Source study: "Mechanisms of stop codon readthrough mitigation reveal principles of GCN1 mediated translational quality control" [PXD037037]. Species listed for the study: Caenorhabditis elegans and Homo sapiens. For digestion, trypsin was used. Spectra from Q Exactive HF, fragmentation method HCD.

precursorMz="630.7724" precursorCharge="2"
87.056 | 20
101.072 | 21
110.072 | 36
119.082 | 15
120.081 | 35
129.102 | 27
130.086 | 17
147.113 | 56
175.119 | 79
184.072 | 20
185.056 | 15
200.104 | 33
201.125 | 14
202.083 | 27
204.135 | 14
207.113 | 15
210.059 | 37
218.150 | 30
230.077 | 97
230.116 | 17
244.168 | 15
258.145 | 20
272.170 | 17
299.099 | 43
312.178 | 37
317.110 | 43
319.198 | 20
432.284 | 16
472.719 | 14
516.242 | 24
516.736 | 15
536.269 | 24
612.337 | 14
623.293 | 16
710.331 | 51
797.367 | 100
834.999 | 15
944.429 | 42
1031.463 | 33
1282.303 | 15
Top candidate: NDSFSSSSHHR
Confidence in the match: 0.99
Not ruled out: none close
PTMs: none
Elemental formula: C50H73N19O20
Theoretical neutral mass: 1259.5279 Da
Precursor error: +1.8 ppm
Bonds covered: 8 of 10
Protein: RRM domain-containing protein (hrpu-2, G4SPY0)
Protein positions: 606-616
Taxon: Caenorhabditis elegans
Measured neutral mass: 1259.530 Da
Residues whose order the peaks leave open: N1-D2, S8-H9
Fragment assignments:
87.056 | 20 [a1]
101.072 | 21 [?]
110.072 | 36 [Imm-H]
119.082 | 15 [?]
120.081 | 35 [Imm-F]
129.102 | 27 [?]
130.086 | 17 [?]
147.113 | 56 [?]
175.119 | 79 [y1]
184.072 | 20 [?]
185.056 | 15 [?]
200.104 | 33 [?]
201.125 | 14 [?]
202.083 | 27 [a2]
204.135 | 14 [?]
207.113 | 15 [?]
210.059 | 37 [?]
218.150 | 30 [?]
230.077 | 97 [b2]
230.116 | 17 [?]
244.168 | 15 [?]
258.145 | 20 [?]
272.170 | 17 [?]
299.099 | 43 [b3-H2O]
312.178 | 37 [y2]
317.110 | 43 [b3]
319.198 | 20 [?]
432.284 | 16 [?]
472.719 | 14 [y8²⁺]
516.242 | 24 [y9²⁺]
516.736 | 15 [?]
536.269 | 24 [y4]
612.337 | 14 [?]
623.293 | 16 [y5]
710.331 | 51 [y6]
797.367 | 100 [y7]
834.999 | 15 [?]
944.429 | 42 [y8]
1031.463 | 33 [y9]
1282.303 | 15 [?]